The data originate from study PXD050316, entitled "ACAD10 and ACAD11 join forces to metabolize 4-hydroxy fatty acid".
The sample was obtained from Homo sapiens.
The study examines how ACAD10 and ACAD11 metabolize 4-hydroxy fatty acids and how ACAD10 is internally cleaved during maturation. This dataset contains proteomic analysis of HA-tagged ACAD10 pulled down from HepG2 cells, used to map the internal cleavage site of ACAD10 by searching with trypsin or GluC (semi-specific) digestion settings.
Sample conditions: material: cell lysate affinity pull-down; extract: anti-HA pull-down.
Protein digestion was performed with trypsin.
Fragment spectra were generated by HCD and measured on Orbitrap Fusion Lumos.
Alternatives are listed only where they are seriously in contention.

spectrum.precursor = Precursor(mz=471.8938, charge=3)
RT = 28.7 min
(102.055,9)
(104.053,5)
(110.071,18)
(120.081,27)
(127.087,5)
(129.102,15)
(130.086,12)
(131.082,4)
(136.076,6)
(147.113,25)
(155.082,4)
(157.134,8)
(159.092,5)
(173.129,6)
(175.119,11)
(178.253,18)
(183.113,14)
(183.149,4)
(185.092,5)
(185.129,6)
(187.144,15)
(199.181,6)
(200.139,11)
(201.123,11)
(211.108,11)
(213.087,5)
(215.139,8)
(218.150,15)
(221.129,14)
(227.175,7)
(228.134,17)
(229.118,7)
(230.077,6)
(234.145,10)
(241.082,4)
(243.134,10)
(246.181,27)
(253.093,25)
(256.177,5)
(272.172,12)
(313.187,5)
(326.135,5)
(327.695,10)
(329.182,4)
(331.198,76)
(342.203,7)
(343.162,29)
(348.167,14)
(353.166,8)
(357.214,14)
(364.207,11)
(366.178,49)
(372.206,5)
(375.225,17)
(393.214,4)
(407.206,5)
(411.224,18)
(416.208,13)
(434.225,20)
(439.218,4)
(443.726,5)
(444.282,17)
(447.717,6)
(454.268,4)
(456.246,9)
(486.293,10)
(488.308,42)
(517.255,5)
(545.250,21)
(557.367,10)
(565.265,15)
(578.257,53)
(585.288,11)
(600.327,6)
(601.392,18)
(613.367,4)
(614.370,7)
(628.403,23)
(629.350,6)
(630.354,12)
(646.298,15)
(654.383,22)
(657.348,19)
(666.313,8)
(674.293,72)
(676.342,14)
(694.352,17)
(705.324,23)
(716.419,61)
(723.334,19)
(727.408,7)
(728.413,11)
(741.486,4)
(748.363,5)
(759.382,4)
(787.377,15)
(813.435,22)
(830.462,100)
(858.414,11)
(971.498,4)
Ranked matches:
1. HDIPDLGTMSEAK | 0.99
Modified residues: none | Molecular formula: C59H96N16O22S | Theoretical neutral mass: 1412.6606 Da | Error: -0.7 ppm | Bond coverage: 9 of 12 | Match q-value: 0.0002 | Source protein: U3 small nucleolar ribonucleoprotein protein IMP4 (IMP4, Q96G21) | Taxon: Homo sapiens | Order not fixed by the main ion series: H1-D2, P4-D5, S10-E11
Annotated peaks: b5 578.257; b3 366.178; b2 253.093; y1 147.113; y7-18 705.324; y4 434.225; y7 723.334; imm H 110.071; y5 565.265; y2 218.150; y1-18 129.102; b3-18 348.167; y1-17 130.086; y2-17 201.123; y2-18 200.139; imm E 102.055; y6 666.313; y7-18^2 353.166; b7 748.363; imm M 104.053; y3-18 329.182